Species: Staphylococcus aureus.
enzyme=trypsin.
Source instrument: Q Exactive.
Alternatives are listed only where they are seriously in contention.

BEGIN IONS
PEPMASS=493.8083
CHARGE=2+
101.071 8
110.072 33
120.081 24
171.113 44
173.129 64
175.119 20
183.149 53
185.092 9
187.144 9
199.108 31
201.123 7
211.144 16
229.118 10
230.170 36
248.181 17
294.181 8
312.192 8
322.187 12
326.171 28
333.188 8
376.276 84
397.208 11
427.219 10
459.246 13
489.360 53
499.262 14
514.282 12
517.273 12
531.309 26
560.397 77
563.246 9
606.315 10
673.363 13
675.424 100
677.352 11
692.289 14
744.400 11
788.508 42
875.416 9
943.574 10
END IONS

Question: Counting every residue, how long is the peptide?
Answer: Length: 7 residues.

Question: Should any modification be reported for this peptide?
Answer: Yes (a TMT 6/10/11-plex tag on K7).

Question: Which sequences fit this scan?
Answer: TPLDAIK[TMT6plex]
Estimated confidence: 0.98

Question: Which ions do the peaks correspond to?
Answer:
  376.28 y1
  489.36 y2
  560.40 y3
  675.42 y4
  788.51 y5
  199.11 b2
  312.19 b3
  427.22 b4
  294.18 b3-H2O
  171.11 a2
  183.15 PL-CO internal
  201.12 LD-CO internal
  211.14 PL internal
  229.12 LD internal
  326.17 PLD internal
  397.21 PLDA internal
  230.17 whole tag

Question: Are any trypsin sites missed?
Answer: No missed cleavages.

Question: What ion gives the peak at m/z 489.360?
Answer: m/z 489.360 = y2; the last 2 residues (IK), charge 1+.

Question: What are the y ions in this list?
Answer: y1, y2, y3, y4 and y5.